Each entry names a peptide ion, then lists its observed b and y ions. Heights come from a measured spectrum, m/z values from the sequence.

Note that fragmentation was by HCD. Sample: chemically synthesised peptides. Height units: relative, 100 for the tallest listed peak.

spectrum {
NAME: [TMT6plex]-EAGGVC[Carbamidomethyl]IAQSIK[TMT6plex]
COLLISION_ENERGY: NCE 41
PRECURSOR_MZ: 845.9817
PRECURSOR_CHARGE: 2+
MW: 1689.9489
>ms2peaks
359.213 [90] <b1> | 376.276 [92] <y1> | 430.250 [38] <b2> | 487.271 [31] <b3> | 489.360 [29] <y2> |
544.293 [80] <b4> | 576.392 [45] <y3> | 643.361 [64] <b5> | 704.450 [23] <y4> | 775.488 [19] <y5> |
803.392 [100] <b6> | 916.476 [36] <b7> | 987.513 [33] <b8> | 1048.602 [11] <y7> | 1115.572 [19] <b9> |
1147.671 [2] <y8> | 1202.604 [9] <b10> | 1204.692 [3] <y9> | 1261.714 [5] <y10> | 1315.688 [3] <b11> |
1332.751 [5] <y11>
}

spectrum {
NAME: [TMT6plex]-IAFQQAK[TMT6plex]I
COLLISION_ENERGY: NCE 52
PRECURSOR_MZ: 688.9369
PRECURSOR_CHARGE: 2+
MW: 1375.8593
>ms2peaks
343.254 [100] <b1> | 414.291 [78] <b2> | 489.360 [10] <y2> | 560.397 [7] <y3> | 561.360 [20] <b3> |
688.456 [2] <y4> | 689.418 [10] <b4> | 817.477 [3] <b5> | 888.514 [1] <b6>
}

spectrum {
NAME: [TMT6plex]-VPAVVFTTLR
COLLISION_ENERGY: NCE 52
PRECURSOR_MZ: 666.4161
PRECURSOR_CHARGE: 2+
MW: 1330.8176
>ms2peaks
175.119 [100] <y1> | 288.203 [19] <y2> | 329.239 [96] <b1> | 389.251 [12] <y3> | 418.255 [2] <y7++> |
426.291 [7] <b2> | 490.298 [8] <y4> | 497.328 [48] <b3> | 596.397 [44] <b4> | 637.367 [6] <y5> |
695.465 [13] <b5> | 736.435 [5] <y6> | 835.504 [1] <y7> | 906.541 [3] <y8> | 1003.594 [8] <y9>
}

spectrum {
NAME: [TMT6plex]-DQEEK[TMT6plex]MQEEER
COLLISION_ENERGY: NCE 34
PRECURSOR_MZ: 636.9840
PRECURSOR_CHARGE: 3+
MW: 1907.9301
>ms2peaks
175.119 [55] <y1> | 304.162 [100] <y2> | 345.197 [27] <b1> | 433.204 [16] <y3> | 473.256 [4] <b2> |
544.803 [23] <b5++> | 562.247 [2] <y4> | 589.805 [19] <y7++> | 602.298 [11] <b3> | 610.323 [20] <b6++> |
654.327 [20] <y8++> | 674.353 [21] <b7++> | 690.305 [2] <y5> | 718.848 [5] <y9++> | 731.341 [7] <b4> |
738.874 [33] <b8++> | 782.877 [21] <y10++> | 803.395 [75] <b9++> | 821.346 [3] <y6> | 867.916 [36] <b10++>
}

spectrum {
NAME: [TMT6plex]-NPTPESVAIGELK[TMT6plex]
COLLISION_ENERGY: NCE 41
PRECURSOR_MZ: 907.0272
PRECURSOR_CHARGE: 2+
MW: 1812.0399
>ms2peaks
344.213 [100] <b1> | 376.276 [38] <y1> | 441.266 [21] <b2> | 489.360 [27] <y2> | 542.314 [29] <b3> |
618.402 [8] <y3> | 675.424 [37] <y4> | 768.409 [7] <b5> | 788.508 [16] <y5> | 855.441 [10] <b6> |
859.545 [18] <y6> | 954.509 [6] <b7> | 958.613 [4] <y7> | 1025.547 [7] <b8> | 1045.646 [5] <y8> |
1138.631 [2] <b9> | 1174.688 [1] <y9> | 1271.741 [8] <y10> | 1324.695 [1] <b11> | 1469.841 [2] <y12>
}

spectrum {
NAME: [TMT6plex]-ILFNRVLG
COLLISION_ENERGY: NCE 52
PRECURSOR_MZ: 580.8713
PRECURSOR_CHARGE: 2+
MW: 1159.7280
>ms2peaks
189.123 [7] <y2> | 343.254 [100] <b1> | 437.279 [4] <b5++> | 444.293 [6] <y4> | 456.338 [82] <b2> |
558.336 [4] <y5> | 603.407 [19] <b3> | 705.404 [4] <y6> | 717.450 [12] <b4> | 818.488 [4] <y7>
}

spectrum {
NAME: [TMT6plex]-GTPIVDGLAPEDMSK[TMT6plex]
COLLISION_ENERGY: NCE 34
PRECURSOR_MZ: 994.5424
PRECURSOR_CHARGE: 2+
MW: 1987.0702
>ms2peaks
287.192 [27] <b1> | 376.276 [100] <y1> | 388.239 [71] <b2> | 463.308 [27] <y2> | 485.292 [2] <b3> |
594.348 [57] <y3> | 598.376 [43] <b4> | 697.445 [18] <b5> | 709.375 [20] <y4> | 812.472 [59] <b6> |
838.418 [4] <y5> | 851.450 [2] <y14++> | 869.493 [28] <b7> | 935.471 [96] <y6> | 982.577 [31] <b8> |
1006.508 [36] <y7> | 1053.614 [26] <b9> | 1119.592 [5] <y8> | 1176.613 [41] <y9> | 1291.640 [17] <y10> |
1390.708 [7] <y11> | 1394.736 [8] <b12> | 1600.845 [10] <y13>
}

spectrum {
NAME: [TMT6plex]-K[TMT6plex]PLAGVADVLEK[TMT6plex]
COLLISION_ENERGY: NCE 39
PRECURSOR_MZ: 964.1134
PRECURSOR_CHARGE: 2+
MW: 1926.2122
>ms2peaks
376.276 [41] <y1> | 505.318 [17] <y2> | 587.428 [100] <b1> | 605.882 [20] <b8++> | 618.402 [19] <y3> |
684.481 [4] <b2> | 717.471 [30] <y4> | 797.565 [10] <b3> | 832.498 [8] <y5> | 868.602 [7] <b4> |
903.535 [11] <y6> | 925.624 [8] <b5> | 1024.692 [6] <b6> | 1059.625 [14] <y8> | 1095.729 [3] <b7> |
1130.662 [8] <y9> | 1210.756 [21] <b8> | 1309.824 [8] <b9> | 1340.799 [48] <y11> | 1422.908 [4] <b10> |
1551.951 [4] <b11>
}

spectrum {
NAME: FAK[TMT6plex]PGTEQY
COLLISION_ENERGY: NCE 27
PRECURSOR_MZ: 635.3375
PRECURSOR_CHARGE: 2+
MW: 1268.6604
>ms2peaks
182.081 [4] <y1> | 219.113 [2] <b2> | 310.140 [6] <y2> | 416.250 [2] <b6++> | 439.182 [1] <y3> |
480.771 [7] <b7++> | 526.285 [6] <y7++> | 544.801 [37] <b8++> | 576.371 [100] <b3> | 694.304 [60] <y6> |
730.445 [6] <b5> | 831.493 [9] <b6> | 960.535 [21] <b7> | 1051.562 [5] <y7> | 1088.594 [1] <b8>
}

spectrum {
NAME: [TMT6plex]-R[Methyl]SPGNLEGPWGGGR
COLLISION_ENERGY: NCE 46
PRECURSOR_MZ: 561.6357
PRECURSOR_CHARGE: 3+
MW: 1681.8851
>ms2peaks
175.119 [100] <y1> | 200.647 [10] <b1++> | 232.140 [6] <y2> | 244.163 [14] <b2++> | 289.162 [16] <y3> |
315.161 [11] <y6++> | 321.200 [12] <b4++> | 343.672 [1] <y7++> | 346.183 [100] <y4> | 378.222 [86] <b5++> |
400.287 [28] <b1> | 434.764 [22] <b6++> | 487.319 [8] <b2> | 499.285 [25] <b7++> | 527.796 [28] <b8++> |
532.263 [74] <y5> | 576.322 [2] <b9++> | 629.315 [29] <y6> | 641.393 [12] <b4> | 686.337 [64] <y7> |
755.436 [38] <b5> | 815.379 [17] <y8> | 868.520 [3] <b6> | 928.464 [4] <y9> | 997.563 [6] <b7> |
1042.506 [2] <y10> | 1054.584 [7] <b8> | 1099.528 [2] <y11> | 1196.581 [4] <y12> | 1283.613 [2] <y13>
}

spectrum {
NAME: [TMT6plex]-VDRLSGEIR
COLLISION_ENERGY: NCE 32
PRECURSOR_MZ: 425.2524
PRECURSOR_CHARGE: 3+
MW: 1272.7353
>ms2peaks
175.119 [26] <y1> | 281.153 [2] <y5++> | 288.203 [65] <y2> | 300.687 [17] <b3++> | 329.239 [7] <b1> |
357.229 [2] <b4++> | 400.745 [2] <b5++> | 415.746 [28] <y7++> | 417.246 [3] <y3> | 429.256 [11] <b6++> |
444.266 [21] <b2> | 473.259 [5] <y8++> | 474.267 [17] <y4> | 493.777 [100] <b7++> | 550.319 [14] <b8++> |
561.299 [33] <y5> | 674.383 [14] <y6> | 986.547 [2] <b7>
}

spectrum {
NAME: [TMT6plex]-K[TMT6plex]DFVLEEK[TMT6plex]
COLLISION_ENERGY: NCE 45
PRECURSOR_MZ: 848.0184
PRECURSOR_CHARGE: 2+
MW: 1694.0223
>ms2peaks
376.276 [39] <y1> | 474.800 [4] <b4++> | 505.318 [21] <y2> | 531.342 [1] <b5++> | 587.428 [27] <b1> |
634.361 [14] <y3> | 702.455 [100] <b2> | 747.445 [16] <y4> | 846.513 [6] <y5> | 849.523 [39] <b3> |
948.592 [28] <b4> | 993.582 [9] <y6> | 1061.676 [11] <b5> | 1108.609 [6] <y7> | 1190.719 [10] <b6> |
1319.761 [4] <b7>
}

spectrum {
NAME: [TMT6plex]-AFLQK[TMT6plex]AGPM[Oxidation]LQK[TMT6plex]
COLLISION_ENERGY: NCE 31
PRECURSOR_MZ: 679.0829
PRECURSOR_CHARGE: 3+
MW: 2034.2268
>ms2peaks
301.207 [40] <b1> | 376.276 [35] <y1> | 431.257 [15] <y5++> | 448.276 [25] <b2> | 504.334 [30] <y2> |
523.842 [70] <b5++> | 559.360 [95] <b6++> | 561.360 [25] <b3> | 587.871 [100] <b7++> | 617.418 [30] <y3> |
636.397 [10] <b8++> | 673.915 [15] <y8++> | 689.418 [25] <b4> | 709.915 [15] <b9++> | 737.944 [15] <y9++> |
766.457 [15] <b10++> | 794.486 [15] <y10++> | 830.486 [15] <b11++> | 861.507 [20] <y5> | 868.021 [25] <y11++> |
918.528 [30] <y6> | 989.565 [15] <y7> | 1046.676 [10] <b5> | 1117.713 [15] <b6> | 1174.735 [15] <b7> |
1659.966 [5] <b11>
}

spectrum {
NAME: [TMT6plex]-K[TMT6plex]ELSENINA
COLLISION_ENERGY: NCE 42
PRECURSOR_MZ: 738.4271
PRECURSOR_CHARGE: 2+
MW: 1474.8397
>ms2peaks
204.098 [8] <y2> | 458.797 [25] <b4++> | 523.318 [64] <b5++> | 580.340 [100] <b6++> | 587.428 [8] <b1> |
636.882 [9] <b7++> | 693.903 [4] <b8++> | 716.471 [10] <b2> | 829.555 [6] <b3> | 916.587 [5] <b4> |
1045.629 [9] <b5> | 1159.672 [17] <b6>
}